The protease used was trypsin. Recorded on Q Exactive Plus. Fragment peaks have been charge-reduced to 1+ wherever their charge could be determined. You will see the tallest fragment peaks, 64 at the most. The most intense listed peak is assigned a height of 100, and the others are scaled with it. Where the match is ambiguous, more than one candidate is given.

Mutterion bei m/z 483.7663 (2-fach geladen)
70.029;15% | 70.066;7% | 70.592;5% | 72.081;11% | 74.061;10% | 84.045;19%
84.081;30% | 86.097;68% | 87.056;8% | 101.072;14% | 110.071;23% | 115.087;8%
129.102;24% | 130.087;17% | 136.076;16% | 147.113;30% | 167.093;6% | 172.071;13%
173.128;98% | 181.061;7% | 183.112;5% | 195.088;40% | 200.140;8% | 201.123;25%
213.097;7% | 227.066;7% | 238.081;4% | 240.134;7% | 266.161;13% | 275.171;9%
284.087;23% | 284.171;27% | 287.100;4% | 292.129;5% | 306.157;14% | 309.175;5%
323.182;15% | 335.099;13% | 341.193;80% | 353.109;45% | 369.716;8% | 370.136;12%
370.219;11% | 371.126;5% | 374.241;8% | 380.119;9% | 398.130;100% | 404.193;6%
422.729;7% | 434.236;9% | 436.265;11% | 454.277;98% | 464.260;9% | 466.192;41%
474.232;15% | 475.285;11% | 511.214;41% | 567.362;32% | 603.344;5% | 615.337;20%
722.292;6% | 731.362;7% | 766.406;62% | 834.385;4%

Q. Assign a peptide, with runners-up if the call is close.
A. TVYQTVQK, 99%

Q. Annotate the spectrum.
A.
72.081 Imm-V
74.061 a1
84.045 Imm-Q-17
84.081 Imm-K-17
101.072 Imm-Q
129.102 y1-18
130.087 y1-17
136.076 Imm-Y
147.113 y1
173.128 a2
183.112 b2-18
201.123 b2
275.171 y2
374.241 y3
474.232 b4-18
475.285 y4
603.344 y5
766.406 y6